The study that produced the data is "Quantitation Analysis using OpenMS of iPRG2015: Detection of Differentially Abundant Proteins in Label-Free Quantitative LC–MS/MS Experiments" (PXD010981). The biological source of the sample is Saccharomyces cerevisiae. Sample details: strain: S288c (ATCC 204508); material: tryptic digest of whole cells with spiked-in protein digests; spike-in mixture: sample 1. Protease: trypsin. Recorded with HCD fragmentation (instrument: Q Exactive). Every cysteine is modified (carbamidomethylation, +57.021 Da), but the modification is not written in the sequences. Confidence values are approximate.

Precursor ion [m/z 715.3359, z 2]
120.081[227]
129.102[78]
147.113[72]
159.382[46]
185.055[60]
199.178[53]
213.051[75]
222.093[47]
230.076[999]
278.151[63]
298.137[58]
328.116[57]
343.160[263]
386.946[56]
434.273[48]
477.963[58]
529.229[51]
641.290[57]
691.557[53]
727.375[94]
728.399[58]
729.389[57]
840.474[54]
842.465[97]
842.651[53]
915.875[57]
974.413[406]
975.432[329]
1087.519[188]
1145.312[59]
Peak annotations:
| m/z | ion |
|---|---|
| 120.08 | immonium F |
| 129.10 | y1-H2O |
| 147.11 | y1 |
| 213.05 | b2-NH3 |
| 230.08 | b2 |
| 278.15 | y2 |
| 343.16 | b3 |
| 641.29 | y5 |
| 974.41 | y8 |
| 1087.52 | y9 |
Peptide: DNLLGFETDFMK
Posterior probability: 0.99
PTMs: none
Precursor error: -1.6 ppm
Intensity explained: 63%
Bonds covered: 6 of 11
Protein's organism: Saccharomyces cerevisiae
Measured neutral mass: 1428.657 Da
Order taken from the database: D1-N2, G5-E7, T8-F10